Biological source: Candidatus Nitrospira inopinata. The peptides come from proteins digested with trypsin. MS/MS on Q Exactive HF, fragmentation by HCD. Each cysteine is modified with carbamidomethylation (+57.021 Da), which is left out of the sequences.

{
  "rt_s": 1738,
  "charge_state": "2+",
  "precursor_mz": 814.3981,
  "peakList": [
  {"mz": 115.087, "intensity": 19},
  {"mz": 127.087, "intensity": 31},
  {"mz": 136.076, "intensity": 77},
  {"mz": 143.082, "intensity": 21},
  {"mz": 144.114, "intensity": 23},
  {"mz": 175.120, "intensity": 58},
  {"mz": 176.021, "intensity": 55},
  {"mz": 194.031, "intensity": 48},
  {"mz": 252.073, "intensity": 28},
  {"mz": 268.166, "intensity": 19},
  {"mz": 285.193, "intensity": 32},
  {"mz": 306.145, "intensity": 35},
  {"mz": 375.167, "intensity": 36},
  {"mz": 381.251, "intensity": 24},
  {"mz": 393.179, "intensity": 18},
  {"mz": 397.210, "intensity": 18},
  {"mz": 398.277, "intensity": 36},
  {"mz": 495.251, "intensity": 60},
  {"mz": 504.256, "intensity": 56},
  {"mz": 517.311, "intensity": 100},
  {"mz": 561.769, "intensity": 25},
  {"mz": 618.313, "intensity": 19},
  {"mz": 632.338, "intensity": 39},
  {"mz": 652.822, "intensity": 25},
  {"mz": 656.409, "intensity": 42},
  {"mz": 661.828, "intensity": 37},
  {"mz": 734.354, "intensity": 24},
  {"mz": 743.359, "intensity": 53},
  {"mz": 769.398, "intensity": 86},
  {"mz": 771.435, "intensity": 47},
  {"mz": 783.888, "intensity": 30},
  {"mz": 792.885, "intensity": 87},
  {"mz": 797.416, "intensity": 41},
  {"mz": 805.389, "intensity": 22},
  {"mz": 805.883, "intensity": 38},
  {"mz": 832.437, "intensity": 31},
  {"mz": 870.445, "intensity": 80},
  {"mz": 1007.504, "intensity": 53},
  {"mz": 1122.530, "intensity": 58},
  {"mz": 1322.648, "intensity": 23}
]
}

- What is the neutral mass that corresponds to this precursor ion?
  Subtract 1.00728 from the m/z and multiply the result by 2: 1626.782 Da.

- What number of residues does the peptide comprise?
  Number of residues: 14.

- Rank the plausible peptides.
  (carb)-VYSLDHTHDAALSR (85%); else another sequence or form (15%)

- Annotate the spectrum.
  y1 175.120
y5 517.311
y6 632.338
y7 769.398
y8 870.445
y9 1007.504
y9²⁺ 504.256
y10 1122.530
y10²⁺ 561.769
y11²⁺ 618.313
y12 1322.648
y12²⁺ 661.828
y13²⁺ 743.359
b1 143.082
b2 306.145
b3 393.179
y9-H2O²⁺ 495.251
y12-H2O²⁺ 652.822
y13-H2O²⁺ 734.354
b3-H2O 375.167
a1 115.087
p-H2O²⁺ 805.389
p-NH3²⁺ 805.883
imm. Y 136.076

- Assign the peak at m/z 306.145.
  What appears at m/z 306.145 is b2, namely the first 2 residues (VY), charge 1+.

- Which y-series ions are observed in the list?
  y1, y5, y6, y7, y8, y9, y10, y11, y12 and y13.

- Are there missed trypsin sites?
  None were missed.